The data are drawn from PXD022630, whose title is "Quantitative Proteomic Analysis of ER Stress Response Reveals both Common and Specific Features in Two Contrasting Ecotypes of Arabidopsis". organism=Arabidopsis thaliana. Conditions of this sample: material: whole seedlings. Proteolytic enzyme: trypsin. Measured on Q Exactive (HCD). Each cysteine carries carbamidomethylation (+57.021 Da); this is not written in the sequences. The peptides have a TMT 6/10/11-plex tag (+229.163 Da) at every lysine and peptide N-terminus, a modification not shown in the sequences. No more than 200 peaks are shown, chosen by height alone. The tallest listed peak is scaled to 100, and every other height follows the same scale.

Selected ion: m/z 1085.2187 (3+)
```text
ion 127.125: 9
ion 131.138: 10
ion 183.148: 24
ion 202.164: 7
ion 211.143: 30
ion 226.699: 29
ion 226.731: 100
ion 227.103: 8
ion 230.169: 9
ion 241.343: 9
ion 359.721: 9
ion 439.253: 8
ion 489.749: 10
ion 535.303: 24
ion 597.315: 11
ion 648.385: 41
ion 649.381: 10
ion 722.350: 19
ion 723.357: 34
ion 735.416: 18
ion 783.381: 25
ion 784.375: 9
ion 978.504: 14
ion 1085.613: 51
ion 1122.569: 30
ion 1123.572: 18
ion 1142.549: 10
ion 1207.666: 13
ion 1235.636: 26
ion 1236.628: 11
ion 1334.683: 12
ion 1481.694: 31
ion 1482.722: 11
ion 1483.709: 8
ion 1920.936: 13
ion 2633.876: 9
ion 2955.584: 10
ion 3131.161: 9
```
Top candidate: YAAISQDSGLVPIVEPEIMLDGEHGIDR
Certainty: 90%
Mods: only the fixed ones; Theoretical neutral mass: 3252.6539 Da; Residues the ladder does not order: Y1-A3, Q6-D7, S8-G9, P12-E15, P16-I18, M19-D21, G22-E23, H24-I26, D27-R28
Identified fragments: b4 at 648.385; y13 at 1481.694; b9 at 1122.569; internal PI at 211.143; b10 at 1235.636; y7 at 783.381; b3 at 535.303; internal PI-28 at 183.148; b5 at 735.416; b9 13C at 1123.572; b7 at 978.504; b11 at 1334.683; y5 at 597.315; b26^2+ at 1482.722; b10 13C at 1236.628; tag reporter at 131.138; b4 13C at 649.381; y10 at 1142.549; whole tag at 230.169; tag reporter at 127.125; y7 13C at 784.375; internal EP at 227.103; internal PIVE at 439.253